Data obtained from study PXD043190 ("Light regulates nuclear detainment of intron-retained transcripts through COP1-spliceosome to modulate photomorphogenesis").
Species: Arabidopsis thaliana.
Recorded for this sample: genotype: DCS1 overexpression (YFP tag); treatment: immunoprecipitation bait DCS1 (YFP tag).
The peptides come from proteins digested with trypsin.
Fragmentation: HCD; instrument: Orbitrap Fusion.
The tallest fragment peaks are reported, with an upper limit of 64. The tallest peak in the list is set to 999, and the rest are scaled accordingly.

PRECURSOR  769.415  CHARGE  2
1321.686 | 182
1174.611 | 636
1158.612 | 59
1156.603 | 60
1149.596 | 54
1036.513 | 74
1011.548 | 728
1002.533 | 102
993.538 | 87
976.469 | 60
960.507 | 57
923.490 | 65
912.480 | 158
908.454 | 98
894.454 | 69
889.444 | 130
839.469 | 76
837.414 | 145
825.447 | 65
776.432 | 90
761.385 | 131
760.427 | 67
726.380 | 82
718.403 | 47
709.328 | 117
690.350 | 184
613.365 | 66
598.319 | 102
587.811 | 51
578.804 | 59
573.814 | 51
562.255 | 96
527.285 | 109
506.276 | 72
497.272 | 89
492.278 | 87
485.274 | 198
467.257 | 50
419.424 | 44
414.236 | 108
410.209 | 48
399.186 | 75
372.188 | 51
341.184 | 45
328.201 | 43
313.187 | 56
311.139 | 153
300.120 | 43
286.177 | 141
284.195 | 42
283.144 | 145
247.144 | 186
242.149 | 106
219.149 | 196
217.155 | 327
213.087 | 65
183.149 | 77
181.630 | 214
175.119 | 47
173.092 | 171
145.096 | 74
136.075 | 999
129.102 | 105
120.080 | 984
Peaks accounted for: 217.155 y2; 527.285 y4; 173.092 b2; 286.177 b3; 414.236 b4; 485.274 b5; 613.365 b6; 825.447 b8; 912.480 b9; 1011.548 b10; 506.276 b10^2+; 1174.611 b11; 587.811 b11^2+; 1321.686 b12; 467.257 b5-H2O; 993.538 b10-H2O; 497.272 b10-H2O^2+; 1156.603 b11-H2O; 578.804 b11-H2O^2+; 145.096 a2; 213.087 int. PD; 219.149 int. FV-CO; 242.149 int. IQ; 247.144 int. FV; 283.144 int. YF-CO; 300.120 int. PDS; 311.139 int. YF; 313.187 int. AIQ; 328.201 int. QAK; 341.184 int. KPD; 399.186 int. PDSV; 410.209 int. VYF; 562.255 int. PDSVY; 120.080 immonium F; 136.075 immonium Y
First choice: TAIQAKPDSVYFVV, probability 0.99
Modified residues: none
Calculated monoisotopic mass: 1536.8188 Da
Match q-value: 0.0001
Order taken from the database: T1-A2, P7-D8